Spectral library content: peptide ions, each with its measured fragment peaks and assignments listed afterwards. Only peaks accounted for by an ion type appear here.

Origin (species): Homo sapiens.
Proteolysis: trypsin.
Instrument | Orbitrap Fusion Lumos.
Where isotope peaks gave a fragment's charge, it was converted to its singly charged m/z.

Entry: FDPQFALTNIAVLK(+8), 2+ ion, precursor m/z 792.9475
* 120.081 -> 44 "F immonium"
* 137.116 -> 39 "y1-H2O"
* 155.127 -> 41 "y1"
* 198.124 -> 28 "int PQ-CO"
* 226.119 -> 386 "int PQ"
* 373.188 -> 125 "int PQF"
* 438.318 -> 46 "y4"
* 444.225 -> 101 "int PQFA"
* 551.401 -> 26 "y5"
* 635.282 -> 48 "b5"
* 665.447 -> 41 "y6"
* 766.493 -> 124 "y7"
* 879.576 -> 149 "y8"
* 950.613 -> 480 "y9"
* 1097.680 -> 681 "y10"
* 1305.768 -> 97 "y12-NH3"
* 1322.794 -> 999 "y12"
Reliability: confident, 99%

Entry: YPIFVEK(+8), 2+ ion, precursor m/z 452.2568
* 120.081 -> 117 "F immonium"
* 136.076 -> 566 "Y immonium"
* 137.116 -> 42 "y1-H2O"
* 155.127 -> 68 "y1"
* 183.149 -> 119 "int PI-CO"
* 211.144 -> 91 "int PI"
* 219.149 -> 12 "int FV-CO"
* 233.129 -> 56 "a2"
* 247.144 -> 16 "int FV"
* 261.123 -> 27 "b2"
* 261.159 -> 29 "int IF"
* 266.159 -> 29 "y2-H2O"
* 284.170 -> 35 "y2"
* 358.213 -> 81 "int PIF"
* 383.238 -> 45 "y3"
* 457.282 -> 33 "int PIFV"
* 530.307 -> 264 "y4"
* 586.323 -> 27 "int PIFVE"
* 643.391 -> 265 "y5"
* 740.444 -> 999 "y6"
Reliability: confident, 99%

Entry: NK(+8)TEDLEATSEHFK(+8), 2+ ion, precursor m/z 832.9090
* 110.071 -> 133 "H immonium"
* 137.116 -> 197 "y1-H2O"
* 155.128 -> 41 "y1"
* 234.133 -> 143 "b2-NH3"
* 251.160 -> 353 "b2"
* 302.196 -> 57 "y2"
* 352.206 -> 160 "b3"
* 439.255 -> 157 "y3"
* 596.277 -> 107 "b5"
* 682.317 -> 66 "b12++"
* 775.889 -> 264 "y13++"
* 823.912 -> 414 "precursor-H2O++"
* 827.414 -> 182 "y7"
* 956.458 -> 270 "y8"
* 1010.492 -> 102 "b9"
* 1069.534 -> 255 "y9"
* 1184.567 -> 328 "y10"
* 1295.608 -> 70 "y11-H2O"
* 1313.614 -> 508 "y11"
* 1414.660 -> 999 "y12"
Reliability: confident, 99%

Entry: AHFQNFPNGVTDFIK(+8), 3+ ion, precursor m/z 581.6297
* 110.071 -> 62 "H immonium"
* 120.081 -> 503 "F immonium"
* 155.128 -> 42 "y1"
* 209.103 -> 152 "b2"
* 356.173 -> 70 "b3"
* 598.275 -> 571 "b5"
* 631.356 -> 263 "y5"
* 745.342 -> 399 "b6"
* 787.444 -> 183 "y7"
* 901.490 -> 231 "y8"
* 998.541 -> 999 "y9"
Reliability: confident, 99%